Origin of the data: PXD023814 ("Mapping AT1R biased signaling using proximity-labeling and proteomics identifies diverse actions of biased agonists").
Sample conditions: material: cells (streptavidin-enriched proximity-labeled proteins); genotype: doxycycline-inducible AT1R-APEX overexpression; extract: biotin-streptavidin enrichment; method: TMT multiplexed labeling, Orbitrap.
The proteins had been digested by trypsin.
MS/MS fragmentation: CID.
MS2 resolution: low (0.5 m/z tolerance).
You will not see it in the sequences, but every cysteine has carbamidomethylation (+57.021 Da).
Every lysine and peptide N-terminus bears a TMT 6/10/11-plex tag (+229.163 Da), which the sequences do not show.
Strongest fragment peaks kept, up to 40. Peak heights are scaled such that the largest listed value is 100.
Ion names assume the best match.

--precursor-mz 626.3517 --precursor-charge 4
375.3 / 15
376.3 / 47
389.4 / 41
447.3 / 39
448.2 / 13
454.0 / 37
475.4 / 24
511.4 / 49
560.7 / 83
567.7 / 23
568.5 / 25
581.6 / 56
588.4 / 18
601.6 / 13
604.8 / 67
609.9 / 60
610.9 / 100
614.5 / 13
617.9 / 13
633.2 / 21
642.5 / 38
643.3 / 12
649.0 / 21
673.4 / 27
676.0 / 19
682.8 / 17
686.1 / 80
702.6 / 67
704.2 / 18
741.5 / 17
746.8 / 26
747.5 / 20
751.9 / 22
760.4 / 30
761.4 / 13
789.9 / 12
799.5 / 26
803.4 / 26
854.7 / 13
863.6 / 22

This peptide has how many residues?
18 residues in total.

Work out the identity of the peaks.
- 376.3: y1
- 447.3: y2
- 673.4: y4
- 760.4: y5
- 741.5: y11(2+)
- 799.5: y12(2+)
- 389.4: b5(2+)
- 454.0: b6(2+)
- 511.4: b7(2+)
- 567.7: b8(2+)
- 633.2: b9(2+)
- 682.8: b10(2+)
- 746.8: b11(2+)
- 803.4: b12(2+)
- 581.6: b13(3+)
- 686.1: b16(3+)
- 448.2: y2 M+1
- 761.4: y5 M+1

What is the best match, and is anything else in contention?
ESPPHEDLMVQIHSILAK (99%)

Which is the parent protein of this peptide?
Cytosolic carboxypeptidase 1 (AGTPBP1, Q9UPW5), residues 124 to 141.

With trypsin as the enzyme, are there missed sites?
None present.

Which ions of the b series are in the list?
b5, b6, b7, b8, b9, b10, b11, b12, b13 and b16.

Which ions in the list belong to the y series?
y1, y2, y4, y5, y11 and y12.